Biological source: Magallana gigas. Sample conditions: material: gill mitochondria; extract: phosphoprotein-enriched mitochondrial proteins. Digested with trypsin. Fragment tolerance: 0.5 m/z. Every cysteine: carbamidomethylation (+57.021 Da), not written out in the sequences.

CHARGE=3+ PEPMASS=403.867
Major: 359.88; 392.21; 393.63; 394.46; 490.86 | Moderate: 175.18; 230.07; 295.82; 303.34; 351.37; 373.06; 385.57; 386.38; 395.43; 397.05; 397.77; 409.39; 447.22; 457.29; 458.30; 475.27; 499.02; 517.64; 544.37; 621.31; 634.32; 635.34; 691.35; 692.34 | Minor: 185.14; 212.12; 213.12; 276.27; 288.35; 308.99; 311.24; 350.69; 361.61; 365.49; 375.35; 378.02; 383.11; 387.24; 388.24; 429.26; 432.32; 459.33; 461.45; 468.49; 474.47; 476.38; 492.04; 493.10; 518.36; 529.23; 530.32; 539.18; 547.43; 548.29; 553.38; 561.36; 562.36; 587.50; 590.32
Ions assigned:
490.86: y8^2+
359.88: y6^2+
230.07: b2
475.27: b4-17
397.05: b7^2+
303.34: y2
691.35: b6
175.18: y1
590.32: y5
476.38: b4-17 13C
Proposed sequence: DNYVQATDKR, 99%
Mods: none; Elemental formula: C50H80N16O19; Calculated monoisotopic mass: 1208.5786 Da; Bonds covered: 7 of 9; Neutral mass: 1208.579 Da